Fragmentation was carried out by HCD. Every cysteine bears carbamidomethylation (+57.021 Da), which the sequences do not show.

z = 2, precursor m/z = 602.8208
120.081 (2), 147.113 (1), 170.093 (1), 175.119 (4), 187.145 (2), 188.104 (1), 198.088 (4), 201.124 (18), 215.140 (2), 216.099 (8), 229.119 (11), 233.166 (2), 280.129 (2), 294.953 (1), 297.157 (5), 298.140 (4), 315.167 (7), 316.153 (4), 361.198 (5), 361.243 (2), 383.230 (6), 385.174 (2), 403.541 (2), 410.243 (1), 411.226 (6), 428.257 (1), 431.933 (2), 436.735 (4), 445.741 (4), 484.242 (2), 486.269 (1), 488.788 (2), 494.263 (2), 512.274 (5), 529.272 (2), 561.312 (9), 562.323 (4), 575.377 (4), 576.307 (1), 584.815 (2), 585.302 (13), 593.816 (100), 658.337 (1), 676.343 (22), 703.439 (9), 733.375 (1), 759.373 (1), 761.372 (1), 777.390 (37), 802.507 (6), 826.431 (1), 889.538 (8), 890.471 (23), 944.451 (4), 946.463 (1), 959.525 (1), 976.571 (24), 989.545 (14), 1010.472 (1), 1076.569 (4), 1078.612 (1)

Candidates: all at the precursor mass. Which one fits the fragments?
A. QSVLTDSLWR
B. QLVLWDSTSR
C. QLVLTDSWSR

A
How many b and y ions does each candidate match? 12 for A, 2 for B and 2 for C.

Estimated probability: 0.99
Peaks accounted for:
175.119: y1+ +R
361.198: y2+ +W
561.312: y4+ +SL
676.343: y5+ +D
777.390: y6+ +T
890.471: y7+ +L
445.741: y7++
989.545: y8+ +V
1076.569: y9+ +S
216.099: b2+ +QS
315.167: b3+ +V
428.257: b4+ +L
658.337: y5-H2O+
759.373: y6-H2O+
436.735: y7-H2O++
486.269: y8-H2O++
198.088: b2-H2O+
297.157: b3-H2O+
298.140: b3-NH3+
410.243: b4-H2O+
411.226: b4-NH3+
512.274: b5-NH3+
826.431: b8-H2O+
188.104: a2+
593.816: prec-H2O++
187.145: internal LT-CO
201.124: internal SL
215.140: internal LT
316.153: internal DSL